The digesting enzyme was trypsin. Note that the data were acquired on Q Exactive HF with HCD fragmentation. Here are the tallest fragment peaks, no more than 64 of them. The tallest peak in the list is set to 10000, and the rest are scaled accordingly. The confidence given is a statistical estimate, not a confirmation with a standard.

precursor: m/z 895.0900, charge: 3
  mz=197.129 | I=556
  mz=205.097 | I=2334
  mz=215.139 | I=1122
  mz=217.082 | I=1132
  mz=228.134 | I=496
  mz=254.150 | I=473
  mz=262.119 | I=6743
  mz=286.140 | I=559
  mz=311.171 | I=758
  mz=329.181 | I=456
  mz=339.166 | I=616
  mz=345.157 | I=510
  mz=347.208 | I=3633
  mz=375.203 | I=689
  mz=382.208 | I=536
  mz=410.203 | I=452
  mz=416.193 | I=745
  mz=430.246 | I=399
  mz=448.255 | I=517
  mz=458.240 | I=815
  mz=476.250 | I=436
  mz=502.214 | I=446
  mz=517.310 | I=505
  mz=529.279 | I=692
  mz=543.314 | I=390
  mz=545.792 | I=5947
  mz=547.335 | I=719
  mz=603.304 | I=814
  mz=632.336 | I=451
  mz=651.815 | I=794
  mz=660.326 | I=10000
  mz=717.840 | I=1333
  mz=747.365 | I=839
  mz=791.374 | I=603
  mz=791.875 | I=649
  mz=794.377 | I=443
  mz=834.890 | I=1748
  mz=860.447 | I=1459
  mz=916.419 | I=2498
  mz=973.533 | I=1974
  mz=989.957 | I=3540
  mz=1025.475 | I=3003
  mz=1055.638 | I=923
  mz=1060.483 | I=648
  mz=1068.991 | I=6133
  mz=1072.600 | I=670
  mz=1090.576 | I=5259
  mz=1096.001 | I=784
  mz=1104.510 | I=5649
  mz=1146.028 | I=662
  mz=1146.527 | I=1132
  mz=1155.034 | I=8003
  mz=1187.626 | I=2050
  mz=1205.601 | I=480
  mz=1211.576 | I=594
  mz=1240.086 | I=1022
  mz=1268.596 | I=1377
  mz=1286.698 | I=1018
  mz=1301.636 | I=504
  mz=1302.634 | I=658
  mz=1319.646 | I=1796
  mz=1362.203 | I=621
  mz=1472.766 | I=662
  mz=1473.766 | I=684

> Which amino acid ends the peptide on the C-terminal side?
Arginine [R].

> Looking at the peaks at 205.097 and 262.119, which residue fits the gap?
The gap is 57.022, which matches glycine (G), residue mass 57.021.

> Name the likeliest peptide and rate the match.
FGGLTASAFYSFN[+0.9840]NN[+0.9840]GQEVAGAFRR, 0.98

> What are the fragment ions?
197.13: internal LT-H2O
205.10: b2
215.14: internal LT
228.13: internal GGL
262.12: b3
329.18: internal GGLT
347.21: a4
375.20: b4
448.26: a5
458.24: b5-H2O
476.25: b5
529.28: b6-H2O
545.79: y10 2+
603.30: y11 2+
651.82: y12-NH3 2+
660.33: y12 2+
717.84: y13 2+
791.37: y14 2+
791.88: y14 2+ iso1
834.89: y15 2+
916.42: y16 2+
989.96: y17 2+
1025.48: y18 2+
1060.48: y19-NH3 2+
1068.99: y19 2+
1090.58: y10
1096.00: y20-NH3 2+
1104.51: y20 2+
1146.03: y21-H2O 2+
1146.53: y21-NH3 2+
1155.03: y21 2+
1205.60: y11
1211.58: y22 2+
1240.09: y23 2+
1268.60: y24 2+
1301.64: y12-H2O
1302.63: y12-H2O iso1
1319.65: y12

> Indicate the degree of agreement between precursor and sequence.
The calculated m/z comes out at 895.0894, for an error of +0.7 ppm.

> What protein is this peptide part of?
Porin (H16_A3402, Q0K6A1), residues 182 to 206.

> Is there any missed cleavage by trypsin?
The count is 1, after R24.